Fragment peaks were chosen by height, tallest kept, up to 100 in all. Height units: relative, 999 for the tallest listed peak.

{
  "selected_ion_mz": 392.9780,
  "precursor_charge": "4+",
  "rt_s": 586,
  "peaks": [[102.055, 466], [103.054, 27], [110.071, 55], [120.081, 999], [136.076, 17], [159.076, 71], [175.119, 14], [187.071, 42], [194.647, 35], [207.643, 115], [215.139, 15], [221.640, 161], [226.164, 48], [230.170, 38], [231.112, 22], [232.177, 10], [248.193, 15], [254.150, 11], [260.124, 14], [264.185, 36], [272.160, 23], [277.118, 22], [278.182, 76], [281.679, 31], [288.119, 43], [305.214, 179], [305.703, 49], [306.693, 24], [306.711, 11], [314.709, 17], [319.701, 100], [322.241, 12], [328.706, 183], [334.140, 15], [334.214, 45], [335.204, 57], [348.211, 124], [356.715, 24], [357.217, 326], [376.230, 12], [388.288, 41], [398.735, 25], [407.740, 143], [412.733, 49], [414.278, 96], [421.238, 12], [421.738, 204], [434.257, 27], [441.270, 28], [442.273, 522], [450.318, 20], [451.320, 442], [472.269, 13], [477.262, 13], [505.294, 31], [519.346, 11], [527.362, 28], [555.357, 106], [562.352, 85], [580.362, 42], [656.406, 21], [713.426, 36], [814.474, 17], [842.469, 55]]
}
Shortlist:
* [TMTpro]-HLTGEFEK[TMTpro], high
Elemental formula: C59[13C]14H115N13[15N]4O20 | Theoretical neutral mass: 1567.8855 Da | Backbone bonds with an ion: 7 of 7 | Precursor neutral mass: 1567.883 Da | Residues whose order the peaks leave open: none
Explained peaks: y1 +K[TMTpro] (451.320); y1++ (226.164); y2 +E (580.362); b1 +[TMTpro]-H (442.273); b1++ (221.640); b2 +L (555.357); b2++ (278.182); b3 +T (656.406); b3++ (328.706); b4 +G (713.426); b4++ (357.217); b5 +E (842.469); b5++ (421.738); y2-H2O (562.352); y2-H2O++ (281.679); b3-H2O++ (319.701); b4-H2O++ (348.211); b5-H2O++ (412.733); a1 (414.278); a2 (527.362); a5 (814.474); int TG (159.076); int GE (187.071); int LT (215.139); int LTG-H2O (254.150); int LTG (272.160); int EF (277.118); int TGE (288.119); int GEF (334.140); E immonium (102.055); H immonium (110.071); F immonium (120.081); tag ion (305.214)

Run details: Sample: Mus musculus. Recorded for this sample: material: hematopoietic progenitor cells; extract: total proteome; mixed genotypes: Csnk1a1 wild type, heterozygous floxed, haploinsufficient, E98V mutant; fraction: 28. Protease used: trypsin. Setup: Orbitrap Exploris 480, HCD.